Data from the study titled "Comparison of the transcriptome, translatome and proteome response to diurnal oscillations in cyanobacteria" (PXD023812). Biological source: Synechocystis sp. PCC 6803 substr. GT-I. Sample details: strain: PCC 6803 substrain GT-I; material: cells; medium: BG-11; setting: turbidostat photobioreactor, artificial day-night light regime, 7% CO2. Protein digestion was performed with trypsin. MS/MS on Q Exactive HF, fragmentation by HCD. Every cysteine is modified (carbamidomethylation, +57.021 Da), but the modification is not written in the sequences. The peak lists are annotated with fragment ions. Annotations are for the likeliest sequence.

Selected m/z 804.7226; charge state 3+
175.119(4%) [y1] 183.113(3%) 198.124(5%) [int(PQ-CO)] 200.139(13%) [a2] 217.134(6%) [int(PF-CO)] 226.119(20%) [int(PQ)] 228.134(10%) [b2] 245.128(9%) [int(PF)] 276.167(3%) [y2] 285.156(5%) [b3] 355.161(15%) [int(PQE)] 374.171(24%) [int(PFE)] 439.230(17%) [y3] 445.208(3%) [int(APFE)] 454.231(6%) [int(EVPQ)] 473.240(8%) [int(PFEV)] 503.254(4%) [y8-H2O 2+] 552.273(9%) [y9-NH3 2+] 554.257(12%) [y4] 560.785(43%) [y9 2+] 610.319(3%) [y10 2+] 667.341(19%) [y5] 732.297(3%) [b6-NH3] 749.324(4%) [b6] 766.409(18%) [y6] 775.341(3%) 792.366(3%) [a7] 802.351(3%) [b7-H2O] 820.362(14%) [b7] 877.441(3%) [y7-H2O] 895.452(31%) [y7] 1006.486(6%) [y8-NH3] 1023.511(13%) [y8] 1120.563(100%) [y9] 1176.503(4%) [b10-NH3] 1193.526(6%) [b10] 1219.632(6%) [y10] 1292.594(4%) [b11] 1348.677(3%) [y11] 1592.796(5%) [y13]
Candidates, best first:
1. NLGWDYAPFEVPQEVLDYTR - very high
PTMs: none
Chemical formula: C112H158N26O34
Monoisotopic mass: 2411.1434 Da
Bond coverage: 15 of 19
Protein match: Transketolase (tktA, P73282)
Organism: Synechocystis sp.
Residues the ladder does not order: N1-L2, W4-Y6, P8-F9